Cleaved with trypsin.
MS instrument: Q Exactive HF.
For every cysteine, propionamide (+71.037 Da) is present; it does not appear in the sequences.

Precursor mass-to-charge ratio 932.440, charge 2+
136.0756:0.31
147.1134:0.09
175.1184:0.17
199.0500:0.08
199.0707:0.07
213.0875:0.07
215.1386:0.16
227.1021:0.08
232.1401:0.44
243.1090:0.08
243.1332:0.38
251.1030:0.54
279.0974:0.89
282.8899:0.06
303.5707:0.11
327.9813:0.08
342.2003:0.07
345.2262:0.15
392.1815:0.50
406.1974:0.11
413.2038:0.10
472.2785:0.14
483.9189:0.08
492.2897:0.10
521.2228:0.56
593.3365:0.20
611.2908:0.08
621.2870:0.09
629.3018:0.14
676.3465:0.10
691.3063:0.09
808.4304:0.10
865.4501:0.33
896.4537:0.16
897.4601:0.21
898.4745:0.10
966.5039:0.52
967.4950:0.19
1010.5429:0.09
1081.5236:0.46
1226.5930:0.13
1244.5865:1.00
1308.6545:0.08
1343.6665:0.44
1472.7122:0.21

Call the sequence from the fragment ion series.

For precursor m/z 932.440 and charge 2+: neutral mass 1862.865 Da.

y ions, from the C-terminus, starting at water plus a proton (19.018):
y1 175.1184: +156.1006 = R
y2 232.1401: +57.0217 = G
y3 345.2262: +113.0861 = L/I
y4 492.2897: +147.0635 = F
y5 593.3365: +101.0468 = T
y7 808.4304: +215.0939 = a gap (could be N + T, or Q + S, in either order)
y8 865.4501: +57.0197 = G
y9 966.5039: +101.0538 = T
y10 1081.5236: +115.0197 = D
y11 1244.5865: +163.0629 = Y
y12 1343.6665: +99.0800 = V
y13 1472.7122: +129.0457 = E
Delta (MH+ - last y): 391.16 = unidentified residues

The b series goes from the N-terminus, and its starting value is a proton (1.007):
b2 279.0974: +278.0901 = a gap (could be D + Y, or F + M, or M + M(+15.99), in either order)
b3 392.1815: +113.0841 = L/I
b4 521.2228: +129.0413 = E

Sequence with mass gaps: [278.0901 Da]LEVYDTG[215.0939 Da]TFLGR. Read L as L or I.

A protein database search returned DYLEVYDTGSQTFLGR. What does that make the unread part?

278.0901 Da is DY, whose residues add up to 278.090.
215.0939 Da is SQ, whose residues add up to 215.091.
Whole peptide: calculated 1862.869 Da, measured 1862.865.

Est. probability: 0.99
Explained peaks: 136.0756 Y immonium | 175.1184 y1+ | 215.1386 int(LE-CO) | 232.1401 y2+ | 243.1332 int(LE) | 251.1030 a2+ | 279.0974 b2+ | 342.2003 int(LEV) | 345.2262 y3+ | 392.1815 b3+ | 406.1974 int(YLE) | 492.2897 y4+ | 521.2228 b4+ | 593.3365 y5+ | 808.4304 y7+ | 865.4501 y8+ | 966.5039 y9+ | 1081.5236 y10+ | 1226.5930 y11-H2O+ | 1244.5865 y11+ | 1343.6665 y12+ | 1472.7122 y13+